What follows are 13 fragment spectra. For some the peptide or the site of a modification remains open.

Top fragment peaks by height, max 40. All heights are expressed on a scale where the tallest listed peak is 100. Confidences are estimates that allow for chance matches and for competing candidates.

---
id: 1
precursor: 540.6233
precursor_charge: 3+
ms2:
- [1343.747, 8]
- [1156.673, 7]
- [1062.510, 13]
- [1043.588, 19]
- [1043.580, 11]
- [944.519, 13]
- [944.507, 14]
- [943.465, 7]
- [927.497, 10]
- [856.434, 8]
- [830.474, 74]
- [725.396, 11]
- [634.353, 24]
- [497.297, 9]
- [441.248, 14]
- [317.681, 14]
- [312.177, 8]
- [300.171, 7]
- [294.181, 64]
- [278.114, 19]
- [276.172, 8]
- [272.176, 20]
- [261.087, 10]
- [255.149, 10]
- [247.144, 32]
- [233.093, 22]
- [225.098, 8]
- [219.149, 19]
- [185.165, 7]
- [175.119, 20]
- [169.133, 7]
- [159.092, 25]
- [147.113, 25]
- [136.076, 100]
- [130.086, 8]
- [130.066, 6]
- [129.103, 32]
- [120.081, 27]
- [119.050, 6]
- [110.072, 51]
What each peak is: 175.119 [y1 +R], 312.177 [y2 +H], 497.297 [y3 +K(+57.02)], 634.353 [y4 +H], 317.681 [y4^2], 830.474 [y6 +PV], 944.519 [y7 +N], 1043.588 [y8 +V], 1156.673 [y9 +I], 278.114 [b2 +YN], 927.497 [y7-17], 261.087 [b2-17], 272.176 [internal WI-28], 300.171 [internal WI], 110.072 [H immonium], 136.076 [Y immonium], 159.092 [W immonium]
Likeliest peptide: YNWIVNPVHK(+57.02)HR
Match probability: 75%

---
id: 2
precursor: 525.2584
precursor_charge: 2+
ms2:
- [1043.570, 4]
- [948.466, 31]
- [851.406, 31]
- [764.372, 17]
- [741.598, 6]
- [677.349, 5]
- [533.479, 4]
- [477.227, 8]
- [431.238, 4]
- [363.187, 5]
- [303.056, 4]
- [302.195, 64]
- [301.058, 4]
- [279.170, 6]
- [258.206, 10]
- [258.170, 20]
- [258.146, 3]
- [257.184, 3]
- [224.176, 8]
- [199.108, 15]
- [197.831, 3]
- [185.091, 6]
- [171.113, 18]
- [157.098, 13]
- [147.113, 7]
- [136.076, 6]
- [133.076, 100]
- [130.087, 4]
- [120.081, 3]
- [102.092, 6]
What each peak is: -
Likeliest peptide: no confident match

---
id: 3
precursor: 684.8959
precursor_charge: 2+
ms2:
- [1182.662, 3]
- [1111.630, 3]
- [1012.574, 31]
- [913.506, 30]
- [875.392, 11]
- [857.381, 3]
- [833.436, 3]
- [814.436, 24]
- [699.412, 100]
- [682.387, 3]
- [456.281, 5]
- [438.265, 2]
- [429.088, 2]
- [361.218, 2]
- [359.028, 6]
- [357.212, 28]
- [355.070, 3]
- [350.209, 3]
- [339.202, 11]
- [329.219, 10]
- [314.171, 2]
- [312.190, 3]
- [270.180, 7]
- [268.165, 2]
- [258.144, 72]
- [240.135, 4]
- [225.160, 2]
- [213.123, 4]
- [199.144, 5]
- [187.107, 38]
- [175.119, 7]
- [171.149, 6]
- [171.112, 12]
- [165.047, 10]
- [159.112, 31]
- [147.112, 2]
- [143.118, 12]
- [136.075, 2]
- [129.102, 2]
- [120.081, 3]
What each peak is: -
Likeliest peptide: unknown

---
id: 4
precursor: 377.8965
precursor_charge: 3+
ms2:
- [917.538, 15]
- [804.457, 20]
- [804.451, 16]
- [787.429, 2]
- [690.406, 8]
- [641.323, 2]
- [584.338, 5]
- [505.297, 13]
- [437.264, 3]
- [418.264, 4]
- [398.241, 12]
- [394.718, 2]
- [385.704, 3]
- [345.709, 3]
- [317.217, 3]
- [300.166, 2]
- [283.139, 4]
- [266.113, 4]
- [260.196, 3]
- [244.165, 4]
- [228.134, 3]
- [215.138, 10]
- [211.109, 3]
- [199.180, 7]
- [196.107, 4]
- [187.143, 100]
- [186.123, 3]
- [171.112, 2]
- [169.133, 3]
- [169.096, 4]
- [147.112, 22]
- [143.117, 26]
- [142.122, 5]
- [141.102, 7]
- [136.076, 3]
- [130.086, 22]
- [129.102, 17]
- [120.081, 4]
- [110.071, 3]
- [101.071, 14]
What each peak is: 147.112 [y1 +K], 260.196 [y2 +L], 317.217 [y3 +G], 418.264 [y4 +T], 505.297 [y5 +S], 690.406 [y6 +K(+57.02)], 345.709 [y6^2], 804.457 [y7 +N], 917.538 [y8 +I], 215.138 [b2 +TL], 129.102 [y1-18], 130.086 [y1-17], 787.429 [y7-17], 187.143 [a2], 143.117 [internal GL-28], 171.112 [internal GL], 228.134 [internal IN], 300.166 [internal NK(+57.02)]
Likeliest peptide: TLINK(+57.02)STGLK
Match probability: 90%
Modified residues: carbamidomethylation on K5
Calculated mass: 1130.6659 Da
Precursor mass error: +1.5 ppm
Cleavages seen: 8 of 9
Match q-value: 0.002

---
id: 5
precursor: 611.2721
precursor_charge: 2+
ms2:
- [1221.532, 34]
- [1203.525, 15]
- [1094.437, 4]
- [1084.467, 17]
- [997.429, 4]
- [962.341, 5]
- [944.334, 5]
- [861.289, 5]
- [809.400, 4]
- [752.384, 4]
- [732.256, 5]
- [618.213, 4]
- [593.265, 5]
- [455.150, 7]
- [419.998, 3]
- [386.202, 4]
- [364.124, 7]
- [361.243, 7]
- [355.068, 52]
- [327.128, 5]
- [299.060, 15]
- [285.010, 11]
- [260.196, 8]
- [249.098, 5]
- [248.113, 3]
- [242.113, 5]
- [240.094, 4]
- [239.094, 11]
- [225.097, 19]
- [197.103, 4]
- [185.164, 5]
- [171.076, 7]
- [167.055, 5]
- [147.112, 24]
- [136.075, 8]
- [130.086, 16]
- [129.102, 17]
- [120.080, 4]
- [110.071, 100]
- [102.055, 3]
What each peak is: 147.112 [y1 +K], 260.196 [y2 +L], 361.243 [y3 +T], 1084.467 [y9], 225.097 [b2 +HS], 455.150 [b4 +DD], 618.213 [b5 +Y], 732.256 [b6 +N], 861.289 [b7 +Q(+0.98)], 962.341 [b8 +T], 129.102 [y1-18], 130.086 [y1-17], 944.334 [b8-18], 197.103 [a2], 1221.532 [p], 110.071 [H immonium], 136.075 [Y immonium]
Likeliest peptide: HSDDYNQ(+0.98)TLK
Match probability: 95%
Modified residues: deamidation on Q7
Calculated mass: 1220.5309 Da
Precursor mass error: -1.1 ppm
Cleavages seen: 8 of 9
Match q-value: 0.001

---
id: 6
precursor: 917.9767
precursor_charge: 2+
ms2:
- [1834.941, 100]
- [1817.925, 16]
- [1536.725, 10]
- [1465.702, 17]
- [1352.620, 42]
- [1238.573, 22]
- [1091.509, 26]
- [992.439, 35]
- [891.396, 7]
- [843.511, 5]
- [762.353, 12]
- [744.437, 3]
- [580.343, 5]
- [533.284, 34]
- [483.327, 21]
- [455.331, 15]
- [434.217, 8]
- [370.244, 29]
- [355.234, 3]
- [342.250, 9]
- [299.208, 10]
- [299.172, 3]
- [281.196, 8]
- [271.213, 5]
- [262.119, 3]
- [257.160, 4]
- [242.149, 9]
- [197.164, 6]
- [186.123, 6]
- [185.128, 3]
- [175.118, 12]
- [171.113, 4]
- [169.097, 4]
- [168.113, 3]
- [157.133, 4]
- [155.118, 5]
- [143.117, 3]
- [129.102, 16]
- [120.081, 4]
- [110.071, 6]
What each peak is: -
Likeliest peptide: no peptide assigned

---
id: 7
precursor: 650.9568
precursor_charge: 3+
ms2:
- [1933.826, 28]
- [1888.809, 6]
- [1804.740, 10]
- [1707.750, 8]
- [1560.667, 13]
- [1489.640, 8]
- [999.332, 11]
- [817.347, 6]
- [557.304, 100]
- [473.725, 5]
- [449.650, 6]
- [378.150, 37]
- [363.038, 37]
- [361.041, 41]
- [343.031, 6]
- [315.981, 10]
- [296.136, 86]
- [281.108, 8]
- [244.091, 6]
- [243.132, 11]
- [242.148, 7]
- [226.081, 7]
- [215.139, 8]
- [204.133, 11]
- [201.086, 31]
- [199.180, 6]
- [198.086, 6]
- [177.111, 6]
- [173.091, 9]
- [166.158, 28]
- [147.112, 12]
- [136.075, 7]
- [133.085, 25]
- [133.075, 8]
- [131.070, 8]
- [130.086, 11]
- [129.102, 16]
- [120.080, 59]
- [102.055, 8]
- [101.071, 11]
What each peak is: 147.112 [y1 +K], 204.133 [y2 +G], 1489.640 [y14], 1707.750 [y16 +FA], 244.091 [b2 +QD], 1804.740 [b17], 129.102 [y1-18], 130.086 [y1-17], 226.081 [b2-18], 101.071 [a1], 102.055 [E immonium], 120.080 [F immonium]
Likeliest peptide: QDFAEATNEPGLAFAFGK and a calcium ion in place of two protons (+37.947 Da), position not fixed by the fragments
Match probability: 35%

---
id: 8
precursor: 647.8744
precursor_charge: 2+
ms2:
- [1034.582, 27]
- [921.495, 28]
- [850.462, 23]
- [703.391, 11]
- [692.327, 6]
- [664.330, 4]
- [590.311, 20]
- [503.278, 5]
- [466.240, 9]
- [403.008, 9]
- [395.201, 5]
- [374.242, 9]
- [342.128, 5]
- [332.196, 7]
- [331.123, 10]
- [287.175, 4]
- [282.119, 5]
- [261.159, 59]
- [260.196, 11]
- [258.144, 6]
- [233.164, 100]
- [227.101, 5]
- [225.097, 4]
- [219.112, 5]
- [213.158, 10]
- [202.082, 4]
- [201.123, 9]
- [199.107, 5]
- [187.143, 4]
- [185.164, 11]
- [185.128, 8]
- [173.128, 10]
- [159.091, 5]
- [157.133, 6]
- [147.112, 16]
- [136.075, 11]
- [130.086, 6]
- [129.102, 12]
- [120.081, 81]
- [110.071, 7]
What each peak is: -
Likeliest peptide: unknown

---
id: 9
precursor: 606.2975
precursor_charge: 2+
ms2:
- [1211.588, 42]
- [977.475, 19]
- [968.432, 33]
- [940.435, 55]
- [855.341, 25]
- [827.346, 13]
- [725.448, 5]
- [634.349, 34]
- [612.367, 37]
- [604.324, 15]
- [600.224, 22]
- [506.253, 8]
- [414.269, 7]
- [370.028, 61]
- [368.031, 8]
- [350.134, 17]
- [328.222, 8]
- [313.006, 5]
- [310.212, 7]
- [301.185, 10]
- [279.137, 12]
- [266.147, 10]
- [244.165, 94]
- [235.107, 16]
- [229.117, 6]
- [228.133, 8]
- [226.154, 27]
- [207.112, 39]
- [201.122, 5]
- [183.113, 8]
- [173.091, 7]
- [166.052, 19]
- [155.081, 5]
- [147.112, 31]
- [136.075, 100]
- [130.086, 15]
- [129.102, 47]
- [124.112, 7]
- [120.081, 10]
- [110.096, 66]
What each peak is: 147.112 [y1 +K], 244.165 [y2 +P], 612.367 [y6], 977.475 [y9 +DLD(+21.98)], 235.107 [b2 +YA], 350.134 [b3 +D], 600.224 [b5 +LD(+21.98)], 855.341 [b8 +PSA], 968.432 [b9 +L], 129.102 [y1-18], 130.086 [y1-17], 226.154 [y2-18], 207.112 [a2], 827.346 [a8], 940.435 [a9], 1211.588 [p], 201.122 [internal DL-28], 229.117 [internal DL], 136.075 [Y immonium]
Likeliest peptide: YADLDPSALPK, carrying a sodium ion in place of a proton (+21.982 Da) at an undetermined site
Match probability: 90%

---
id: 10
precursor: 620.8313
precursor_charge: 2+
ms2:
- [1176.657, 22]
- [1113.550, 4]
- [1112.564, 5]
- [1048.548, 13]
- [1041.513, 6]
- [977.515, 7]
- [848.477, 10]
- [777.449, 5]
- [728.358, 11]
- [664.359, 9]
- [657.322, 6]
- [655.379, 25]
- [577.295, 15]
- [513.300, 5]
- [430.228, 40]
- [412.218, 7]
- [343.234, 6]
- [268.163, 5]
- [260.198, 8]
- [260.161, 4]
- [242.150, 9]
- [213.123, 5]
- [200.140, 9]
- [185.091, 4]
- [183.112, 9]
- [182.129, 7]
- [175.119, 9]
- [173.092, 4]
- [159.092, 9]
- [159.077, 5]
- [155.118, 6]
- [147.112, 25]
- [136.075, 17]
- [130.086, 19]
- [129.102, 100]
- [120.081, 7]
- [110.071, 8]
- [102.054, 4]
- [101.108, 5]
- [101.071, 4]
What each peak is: -
Likeliest peptide: no reliable match

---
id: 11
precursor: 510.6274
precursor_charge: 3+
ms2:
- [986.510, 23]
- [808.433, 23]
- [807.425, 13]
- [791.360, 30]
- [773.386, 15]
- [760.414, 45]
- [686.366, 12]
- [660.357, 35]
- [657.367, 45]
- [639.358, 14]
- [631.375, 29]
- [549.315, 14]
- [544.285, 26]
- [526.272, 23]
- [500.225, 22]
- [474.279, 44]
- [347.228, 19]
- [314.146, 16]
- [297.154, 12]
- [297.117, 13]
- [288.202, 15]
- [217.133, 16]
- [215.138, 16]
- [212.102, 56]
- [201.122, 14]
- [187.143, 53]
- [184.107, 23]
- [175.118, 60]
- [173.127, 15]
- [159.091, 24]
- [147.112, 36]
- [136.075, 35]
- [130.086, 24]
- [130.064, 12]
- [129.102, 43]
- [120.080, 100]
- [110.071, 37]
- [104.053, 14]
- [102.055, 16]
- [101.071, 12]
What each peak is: 147.112 [y1 +K], 347.228 [y3 +TV], 631.375 [y6 +ANV], 760.414 [y7 +E], 544.285 [b4], 657.367 [b5 +L], 129.102 [y1-18], 130.086 [y1-17], 215.138 [y4-17^2], 526.272 [b4-18], 639.358 [b5-18], 101.071 [Q immonium], 102.055 [E immonium], 159.091 [W immonium]
Likeliest peptide: K(+14.02)WQSLIEANVTVK
Match probability: 60%

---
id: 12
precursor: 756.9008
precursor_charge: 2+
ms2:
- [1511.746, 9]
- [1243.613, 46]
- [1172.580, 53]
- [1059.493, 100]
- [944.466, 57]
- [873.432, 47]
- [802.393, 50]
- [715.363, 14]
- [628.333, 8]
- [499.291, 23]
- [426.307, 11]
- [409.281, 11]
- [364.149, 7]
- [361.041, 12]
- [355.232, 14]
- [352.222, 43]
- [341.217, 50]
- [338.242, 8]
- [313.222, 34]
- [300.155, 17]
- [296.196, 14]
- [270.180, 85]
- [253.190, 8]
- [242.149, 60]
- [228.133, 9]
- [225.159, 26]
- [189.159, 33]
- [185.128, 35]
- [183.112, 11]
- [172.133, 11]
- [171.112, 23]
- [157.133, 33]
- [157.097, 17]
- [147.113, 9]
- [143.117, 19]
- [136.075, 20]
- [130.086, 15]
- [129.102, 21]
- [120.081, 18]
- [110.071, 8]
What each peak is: 147.113 [y1 +K], 944.466 [y8], 1059.493 [y9 +D], 1172.580 [y10 +L], 1243.613 [y11 +A], 157.097 [b2 +VG], 270.180 [b3 +I], 341.217 [b4 +A], 130.086 [y1-17], 129.102 [a2], 313.222 [a4], 143.117 [internal GI-28], 157.133 [internal IA-28], 171.112 [internal GI], 185.128 [internal IA], 242.149 [internal GIA], 300.155 [internal ALD], 355.232 [internal GIAL], 120.081 [F immonium], 136.075 [Y immonium]
Likeliest peptide: VGIALDVASSE(+14.02)FYK
Match probability: 35%

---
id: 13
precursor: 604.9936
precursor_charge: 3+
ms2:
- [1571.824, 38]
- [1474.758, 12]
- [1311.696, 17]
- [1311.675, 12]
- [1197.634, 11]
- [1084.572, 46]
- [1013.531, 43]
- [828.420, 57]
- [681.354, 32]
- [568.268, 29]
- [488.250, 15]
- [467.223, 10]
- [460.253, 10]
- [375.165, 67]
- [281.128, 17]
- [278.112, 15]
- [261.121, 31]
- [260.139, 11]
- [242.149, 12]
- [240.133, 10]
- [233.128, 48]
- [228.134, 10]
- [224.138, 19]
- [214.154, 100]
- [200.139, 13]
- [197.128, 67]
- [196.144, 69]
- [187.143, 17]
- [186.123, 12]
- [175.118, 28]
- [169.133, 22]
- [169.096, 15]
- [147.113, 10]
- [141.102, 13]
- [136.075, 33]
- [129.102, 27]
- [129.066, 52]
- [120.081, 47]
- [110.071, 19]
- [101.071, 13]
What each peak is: 175.118 [y1 +R], 467.223 [y3 +YE], 568.268 [y4 +T], 681.354 [y5 +L], 828.420 [y6 +F], 1013.531 [y7 +K(+57.02)], 1084.572 [y8 +A], 1311.696 [y10 +NI], 1474.758 [y11 +Y], 1571.824 [y12 +P], 242.149 [b2 +QI], 224.138 [b2-18], 101.071 [a1], 214.154 [a2], 200.139 [internal NI-28], 228.134 [internal NI], 233.128 [internal PY-28], 261.121 [internal PY], 278.112 [internal YN], 375.165 [internal PYN], 488.250 [internal IPYN], 120.081 [F immonium], 136.075 [Y immonium]
Likeliest peptide: QIPYNIAK(+57.02)FLTYER
Match probability: 90%
Modified residues: carbamidomethylation on K8
Calculated mass: 1811.9570 Da
Precursor mass error: +1.1 ppm
Cleavages seen: 10 of 13
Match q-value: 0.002

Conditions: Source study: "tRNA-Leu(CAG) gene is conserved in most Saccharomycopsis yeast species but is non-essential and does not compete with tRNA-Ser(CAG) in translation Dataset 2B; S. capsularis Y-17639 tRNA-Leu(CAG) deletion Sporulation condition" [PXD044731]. The sample was obtained from Saccharomycopsis capsularis. The proteins underwent trypsin digestion. For these measurements the instrument was Q Exactive. Note that fragments of known charge are reported as if singly charged.